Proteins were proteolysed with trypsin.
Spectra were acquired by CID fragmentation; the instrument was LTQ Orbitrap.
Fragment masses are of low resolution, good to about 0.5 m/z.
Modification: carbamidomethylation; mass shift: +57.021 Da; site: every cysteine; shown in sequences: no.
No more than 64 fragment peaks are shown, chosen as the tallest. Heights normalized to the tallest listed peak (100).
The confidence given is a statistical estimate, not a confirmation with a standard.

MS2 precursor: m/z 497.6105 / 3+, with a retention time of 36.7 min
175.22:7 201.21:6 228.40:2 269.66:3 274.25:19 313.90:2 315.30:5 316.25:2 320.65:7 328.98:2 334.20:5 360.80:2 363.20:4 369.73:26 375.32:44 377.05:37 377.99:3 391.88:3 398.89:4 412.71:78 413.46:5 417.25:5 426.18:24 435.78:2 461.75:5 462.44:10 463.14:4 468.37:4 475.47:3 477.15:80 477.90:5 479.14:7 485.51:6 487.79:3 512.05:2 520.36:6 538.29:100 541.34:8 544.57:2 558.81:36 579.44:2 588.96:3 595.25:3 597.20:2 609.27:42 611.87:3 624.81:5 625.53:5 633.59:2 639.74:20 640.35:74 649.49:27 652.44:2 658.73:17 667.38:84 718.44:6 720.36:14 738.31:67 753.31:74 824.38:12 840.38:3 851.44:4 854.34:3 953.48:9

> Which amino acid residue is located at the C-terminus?
R = arginine.

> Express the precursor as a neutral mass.
Neutral mass = 3 × (m/z − 1.00728) = 1489.810 Da.

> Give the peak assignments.
y(1)+ +R = 175.22; y(2)+ +V = 274.25; y(3)+ +T = 375.32; y(4)+ +Y = 538.29; y(5)+ +E = 667.38; y(6)+ +A = 738.31; y(6)++ = 369.73; y(7)+ +I = 851.44; y(7)++ = 426.18; y(10)++ +PEV = 588.96; b(3)+ +KVS = 315.30; b(5)+ +PE = 541.34; b(6)+ +V = 640.35; b(6)++ = 320.65; b(7)+ +I = 753.31; b(7)++ = 377.05; b(8)+ +A = 824.38; b(8)++ = 412.71; b(9)+ +E = 953.48; b(9)++ = 477.15; b(10)++ +Y = 558.81; b(11)++ +T = 609.27; b(12)++ +V = 658.73; y(4)-H2O+ = 520.36; y(5)-H2O+ = 649.49; y(6)-H2O+ = 720.36

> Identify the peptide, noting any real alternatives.
KVSPEVIAEYTVR [confident]

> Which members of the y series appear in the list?
y1, y2, y3, y4, y5, y6, y7 and y10.

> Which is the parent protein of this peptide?
Fructose-bisphosphate aldolase 1, cytoplasmic (FBA1, P17784), residues 237 to 249.

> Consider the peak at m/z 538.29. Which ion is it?
Ion: y(4)+. m/z: 538.29. Corresponds to the last 4 residues (YTVR), charge 1+.

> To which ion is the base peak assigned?
m/z 538.29 is y(4)+: the last 4 residues (YTVR), charge 1+.